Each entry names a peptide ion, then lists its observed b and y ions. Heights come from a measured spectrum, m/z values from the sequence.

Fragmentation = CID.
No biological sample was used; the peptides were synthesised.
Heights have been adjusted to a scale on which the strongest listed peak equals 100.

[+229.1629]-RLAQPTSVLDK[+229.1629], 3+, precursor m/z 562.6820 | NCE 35
193.639: 2 (b1 2+), 250.181: 4 (b2 2+), 285.700: 2 (b3 2+), 302.697: 2 (y3 2+)
349.729: 14 (b4 2+), 376.276: 100 (y1), 386.271: 4 (b1), 398.256: 11 (b5 2+)
448.779: 31 (b6 2+), 491.303: 75 (y2), 492.295: 80 (b7 2+), 494.797: 8 (y7 2+)
541.830: 73 (b8 2+), 570.393: 3 (b3), 598.372: 49 (b9 2+), 604.387: 79 (y3)
655.885: 82 (b10 2+), 698.451: 26 (b4), 703.455: 21 (y4), 790.487: 30 (y5)
891.535: 4 (y6), 896.552: 3 (b6), 983.584: 7 (b7), 988.588: 6 (y7)
1082.652: 5 (b8), 1310.763: 1 (b10)

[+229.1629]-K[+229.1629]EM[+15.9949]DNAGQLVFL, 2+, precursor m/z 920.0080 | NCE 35
582.310: 2 (b6 2+), 587.428: 2 (b1), 610.821: 2 (b7 2+), 619.381: 1 (y5)
674.850: 29 (b8 2+), 716.471: 2 (b2), 731.392: 58 (b9 2+), 780.926: 100 (b10 2+)
854.461: 44 (b11 2+), 861.483: 2 (y8), 863.506: 2 (b3), 978.533: 8 (b4)
1092.576: 1 (b5), 1163.613: 2 (b6), 1220.635: 1 (b7), 1348.693: 2 (b8)

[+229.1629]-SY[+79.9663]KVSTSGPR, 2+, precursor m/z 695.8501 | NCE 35
272.172: 34 (y2), 302.656: 2 (y6 2+), 329.193: 49 (y3), 352.190: 2 (y7 2+)
416.225: 66 (y4), 437.717: 2 (b5 2+), 488.241: 7 (b6 2+), 517.273: 60 (y5)
531.757: 6 (b7 2+), 537.753: 3 (y9 2+), 560.232: 6 (b2), 604.305: 80 (y6)
608.794: 42 (b9 2+), 688.327: 33 (b3), 703.373: 31 (y7), 787.395: 100 (b4)
831.468: 2 (y8), 874.427: 12 (b5), 975.475: 7 (b6), 1062.507: 5 (b7)
1119.528: 31 (b8), 1216.581: 40 (b9)

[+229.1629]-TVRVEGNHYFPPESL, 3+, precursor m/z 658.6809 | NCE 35
407.753: 1 (b5 2+), 445.229: 2 (y4), 542.282: 34 (y5), 552.261: 2 (y9 2+)
561.815: 3 (b8 2+), 580.772: 2 (y10 2+), 586.387: 11 (b3), 643.346: 17 (b9 2+)
645.293: 2 (y11 2+), 689.350: 3 (y6), 716.880: 100 (b10 2+), 765.407: 5 (b11 2+)
878.454: 7 (b13 2+), 1160.537: 1 (y10)

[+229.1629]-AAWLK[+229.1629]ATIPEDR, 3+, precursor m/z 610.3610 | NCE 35
175.119: 5 (y1), 290.146: 32 (y2), 301.207: 4 (b1), 372.244: 4 (b2)
514.836: 14 (b5 2+), 516.241: 11 (y4), 550.355: 13 (b6 2+), 558.324: 5 (b3)
579.838: 6 (y8 2+), 600.879: 21 (b7 2+), 629.325: 2 (y5), 636.380: 5 (y9 2+)
657.421: 58 (b8 2+), 671.408: 2 (b4), 729.419: 5 (y10 2+), 730.373: 4 (y6)
764.938: 12 (y11 2+), 770.469: 100 (b10 2+), 801.410: 10 (y7), 827.982: 64 (b11 2+)
1313.835: 2 (b8)

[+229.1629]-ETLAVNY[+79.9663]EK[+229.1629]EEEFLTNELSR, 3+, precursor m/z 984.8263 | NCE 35
359.213: 26 (b1), 360.188: 4 (y6 2+), 375.235: 20 (y3), 416.730: 1 (y7 2+)
460.260: 26 (b2), 490.264: 5 (y8 2+), 504.278: 16 (y4), 554.785: 4 (y9 2+)
573.345: 44 (b3), 618.321: 20 (y5), 619.307: 8 (y10 2+), 644.382: 54 (b4)
683.828: 8 (y11 2+), 719.368: 36 (y6), 743.450: 55 (b5), 793.915: 50 (b9 2+)
832.452: 38 (y7), 857.493: 33 (b6), 858.437: 69 (b10 2+), 862.457: 100 (y12 2+)
922.958: 72 (b11 2+), 926.978: 42 (y13 2+), 979.521: 5 (y8), 987.479: 17 (b12 2+)
1048.493: 24 (y14 2+), 1061.013: 60 (b13 2+), 1100.523: 12 (b7), 1105.514: 55 (y15 2+)
1108.563: 61 (y9), 1117.555: 45 (b14 2+), 1155.049: 26 (y16 2+), 1168.079: 9 (b15 2+)
1190.567: 64 (y17 2+), 1225.101: 18 (b16 2+), 1229.565: 29 (b8), 1237.606: 44 (y10)
1247.109: 37 (y18 2+), 1289.622: 47 (b17 2+), 1297.633: 56 (y19 2+), 1346.164: 12 (b18 2+)
1366.649: 35 (y11), 1389.680: 45 (b19 2+), 1586.823: 1 (b9), 1715.866: 1 (b10)
1723.906: 2 (y12)

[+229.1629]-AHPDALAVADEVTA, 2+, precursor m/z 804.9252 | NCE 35
301.207: 1 (b1), 438.266: 12 (b2), 453.256: 26 (b7 2+), 502.790: 18 (b8 2+)
538.309: 11 (b9 2+), 595.822: 32 (b10 2+), 605.278: 3 (y6), 650.346: 6 (b4)
660.343: 100 (b11 2+), 704.346: 3 (y7), 709.878: 53 (b12 2+), 721.383: 8 (b5)
760.401: 43 (b13 2+), 775.383: 3 (y8), 834.467: 14 (b6), 905.504: 18 (b7)
959.504: 3 (y10), 1004.573: 31 (b8), 1075.610: 11 (b9), 1171.584: 4 (y12)
1190.637: 6 (b10), 1319.679: 3 (b11), 1418.748: 1 (b12)